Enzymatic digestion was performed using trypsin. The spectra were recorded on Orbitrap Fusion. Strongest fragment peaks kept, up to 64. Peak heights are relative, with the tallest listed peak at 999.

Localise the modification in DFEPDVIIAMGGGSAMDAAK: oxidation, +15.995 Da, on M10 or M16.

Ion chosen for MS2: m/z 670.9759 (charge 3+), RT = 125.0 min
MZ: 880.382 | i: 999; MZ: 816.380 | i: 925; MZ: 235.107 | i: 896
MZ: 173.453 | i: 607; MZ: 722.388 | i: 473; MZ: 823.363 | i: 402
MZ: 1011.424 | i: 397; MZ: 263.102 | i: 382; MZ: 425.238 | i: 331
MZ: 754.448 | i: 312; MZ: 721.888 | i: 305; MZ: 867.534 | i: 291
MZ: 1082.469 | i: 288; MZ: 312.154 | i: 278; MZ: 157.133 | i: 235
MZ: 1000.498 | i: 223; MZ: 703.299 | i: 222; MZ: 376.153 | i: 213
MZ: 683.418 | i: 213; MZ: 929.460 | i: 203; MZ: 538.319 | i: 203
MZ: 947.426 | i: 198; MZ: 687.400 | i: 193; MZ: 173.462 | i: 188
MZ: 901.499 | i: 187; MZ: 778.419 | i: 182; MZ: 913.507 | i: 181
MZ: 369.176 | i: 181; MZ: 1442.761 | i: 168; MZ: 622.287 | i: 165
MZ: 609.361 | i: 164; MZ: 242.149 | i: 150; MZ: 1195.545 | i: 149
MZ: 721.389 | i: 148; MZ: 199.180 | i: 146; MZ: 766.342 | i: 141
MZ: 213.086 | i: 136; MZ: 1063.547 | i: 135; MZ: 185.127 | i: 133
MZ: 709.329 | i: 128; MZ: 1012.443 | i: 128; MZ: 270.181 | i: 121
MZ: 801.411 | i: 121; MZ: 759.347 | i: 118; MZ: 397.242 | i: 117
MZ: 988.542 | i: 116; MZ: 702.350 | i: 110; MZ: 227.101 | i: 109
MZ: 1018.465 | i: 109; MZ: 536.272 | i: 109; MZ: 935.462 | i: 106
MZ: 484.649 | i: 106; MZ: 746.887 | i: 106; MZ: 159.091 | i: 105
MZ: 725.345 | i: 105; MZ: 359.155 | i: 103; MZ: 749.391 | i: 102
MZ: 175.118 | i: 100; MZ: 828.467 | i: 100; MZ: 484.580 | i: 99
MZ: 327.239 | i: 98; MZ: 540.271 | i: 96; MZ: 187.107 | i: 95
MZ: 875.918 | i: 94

Placement on M16 fits y_6 at 622.287, y_9 at 823.363 and y_10 at 880.382; placement on M10 does not. The peptide is DFEPDVIIAMGGGSAM(+15.99)DAAK; the site is M16.

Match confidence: 0.99
Ion assignments: 235.107 a_2, 263.102 b_2, 312.154 internal-PDV, 425.238 internal-PDVI, 609.361 internal-PDVIIA, 622.287 y_6, 703.299 b_6, 766.342 y_8, 816.380 b_7, 823.363 y_9, 880.382 y_10, 929.460 b_8, 947.426 y_11-CH4SO, 1000.498 b_9, 1011.424 y_11, 1018.465 y_12-CH4SO, 1082.469 y_12, 1195.545 y_13